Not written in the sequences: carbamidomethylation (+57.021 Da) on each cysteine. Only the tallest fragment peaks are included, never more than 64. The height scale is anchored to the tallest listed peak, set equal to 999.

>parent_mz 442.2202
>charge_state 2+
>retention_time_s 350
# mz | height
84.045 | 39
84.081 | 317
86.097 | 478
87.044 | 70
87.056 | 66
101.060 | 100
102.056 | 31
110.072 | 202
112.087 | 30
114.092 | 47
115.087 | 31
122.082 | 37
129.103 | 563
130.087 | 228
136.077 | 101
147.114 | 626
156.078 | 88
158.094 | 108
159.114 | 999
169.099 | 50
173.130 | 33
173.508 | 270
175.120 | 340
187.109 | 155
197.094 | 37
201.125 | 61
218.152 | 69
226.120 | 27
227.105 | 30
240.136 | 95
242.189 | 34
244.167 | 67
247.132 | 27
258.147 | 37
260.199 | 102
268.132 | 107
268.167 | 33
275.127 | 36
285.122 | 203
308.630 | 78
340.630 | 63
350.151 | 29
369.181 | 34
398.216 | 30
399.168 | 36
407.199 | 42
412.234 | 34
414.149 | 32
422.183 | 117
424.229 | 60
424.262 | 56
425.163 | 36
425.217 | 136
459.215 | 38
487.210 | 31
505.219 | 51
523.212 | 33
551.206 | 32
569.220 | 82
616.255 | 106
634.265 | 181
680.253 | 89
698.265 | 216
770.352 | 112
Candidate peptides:
1. INEDHQK - 85%
Modifications: none
Cleavages seen: 3 of 6
Protein match: Midasin (MDN1, Q12019)
Residues: 430-436
Organism: Saccharomyces cerevisiae
Measured neutral mass: 882.426 Da
Order not fixed by the main ion series: N2-D4, H5-Q6
Fragment ions:
147.114: y1
129.103: y1-H2O
86.097: imm. L/I
84.081: imm. K-NH3
130.087: y1-NH3
110.072: imm. H
770.352: y6
87.056: imm. N
84.045: imm. E-H2O
258.147: y2-NH3
412.234: y3
102.056: imm. E

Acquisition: Organism(s): Saccharomyces cerevisiae. Yeast OrthoRep populations carrying the Arabidopsis methionine synthases AtMS1 or AtMS2 were continuously evolved under rising selenomethionine in methionine-free medium. Label-free untargeted proteomics compared evolved with unevolved (starter) populations of each enzyme to assess target enzyme abundance and host methionine metabolic adaptation. Experimental condition: method: nano C18 LC, Orbitrap Fusion DDA, label-free. Proteolysis was carried out with trypsin. Acquired with HCD fragmentation.